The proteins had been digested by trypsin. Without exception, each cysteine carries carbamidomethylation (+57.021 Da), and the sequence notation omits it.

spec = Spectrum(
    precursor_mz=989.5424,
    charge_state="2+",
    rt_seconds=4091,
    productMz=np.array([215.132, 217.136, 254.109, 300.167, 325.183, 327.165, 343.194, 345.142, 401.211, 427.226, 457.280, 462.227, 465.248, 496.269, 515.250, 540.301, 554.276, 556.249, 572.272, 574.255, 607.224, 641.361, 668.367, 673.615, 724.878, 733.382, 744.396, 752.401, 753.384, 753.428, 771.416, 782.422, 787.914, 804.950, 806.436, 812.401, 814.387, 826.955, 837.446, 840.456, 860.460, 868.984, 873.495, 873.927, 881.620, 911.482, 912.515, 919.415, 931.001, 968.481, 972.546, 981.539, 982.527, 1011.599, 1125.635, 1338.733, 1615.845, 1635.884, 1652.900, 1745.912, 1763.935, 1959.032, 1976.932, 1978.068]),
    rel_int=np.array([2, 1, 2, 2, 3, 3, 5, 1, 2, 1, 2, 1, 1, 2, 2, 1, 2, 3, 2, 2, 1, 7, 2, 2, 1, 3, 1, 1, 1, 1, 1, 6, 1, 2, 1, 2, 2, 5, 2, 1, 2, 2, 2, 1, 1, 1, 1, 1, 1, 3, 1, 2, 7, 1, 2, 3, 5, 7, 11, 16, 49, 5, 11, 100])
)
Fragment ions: b2 = 300.167; y3-H2O = 325.183; y3 = 343.194; b3 = 401.211; LQQG internal = 427.226; y5-NH3 = 496.269; b5-H2O = 554.276; b5 = 572.272; y6 = 641.361; b13-NH3 2+ = 724.878; b13 2+ = 733.382; y7-NH3 = 752.401; b14-NH3 2+ = 753.384; b7 = 782.422; b17 2+ = 931.001; b9 = 968.481; y10 = 1125.635; b15 = 1635.884; b16-H2O = 1745.912; b16 = 1763.935; precursor = 1978.068
Suggested sequence: LWTNGPIADKLQQGLQPV (0.99)
Formula: C90H144N24O26
Theoretical neutral mass: 1977.0684 Da
Intensity explained: 68%
Cleavages seen: 11 of 17
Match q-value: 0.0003
Protein's organism: Homo sapiens
Peptide ends: one end was not made by the enzyme
Residues the ladder does not order: L1-W2, N4-G5, P6-I7, K10-Q12, G14-L15